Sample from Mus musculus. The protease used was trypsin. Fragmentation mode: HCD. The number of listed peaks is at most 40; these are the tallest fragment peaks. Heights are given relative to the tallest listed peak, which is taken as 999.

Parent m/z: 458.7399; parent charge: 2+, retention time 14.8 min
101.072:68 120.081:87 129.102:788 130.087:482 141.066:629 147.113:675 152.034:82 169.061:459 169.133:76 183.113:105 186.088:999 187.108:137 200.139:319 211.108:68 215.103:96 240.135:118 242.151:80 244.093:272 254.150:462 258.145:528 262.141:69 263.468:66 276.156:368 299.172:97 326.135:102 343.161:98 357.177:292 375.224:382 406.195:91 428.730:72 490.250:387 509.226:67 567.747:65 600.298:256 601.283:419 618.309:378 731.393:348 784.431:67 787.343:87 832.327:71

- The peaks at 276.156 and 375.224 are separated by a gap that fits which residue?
  gap=99.068; residue=valine (V); residue mass=99.068

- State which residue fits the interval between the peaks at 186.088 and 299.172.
  The gap comes to 113.084. The residue that fits is leucine or isoleucine (L/I), residue mass 113.084.

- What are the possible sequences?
  ANIQDVEK
ID confidence: almost certain

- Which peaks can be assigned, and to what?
  imm(Q) at 101.072, y1-H2O+ at 129.102, y1-NH3+ at 130.087, y1+ at 147.113, b2-NH3+ at 169.061, b2+ at 186.088, DV-CO internal at 187.108, DV internal at 215.103, IQ internal at 242.151, QD internal at 244.093, y2-H2O+ at 258.145, y2+ at 276.156, b3+ at 299.172, QDV internal at 343.161, IQD internal at 357.177, y3+ at 375.224, y4+ at 490.250, y5-H2O+ at 600.298, y5-NH3+ at 601.283, y5+ at 618.309, y6+ at 731.393

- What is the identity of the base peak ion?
  The identity of the m/z 186.088 peak is b2+: the first 2 residues (AN), charge 1+.

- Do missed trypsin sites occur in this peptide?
  Count: 0.

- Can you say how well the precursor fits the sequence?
  The computed m/z is 458.7404; the error is therefore -1.0 ppm.

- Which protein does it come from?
  High mobility group nucleosome-binding domain-containing protein 5 (Hmgn5, Q9JL35), residues 127 to 134.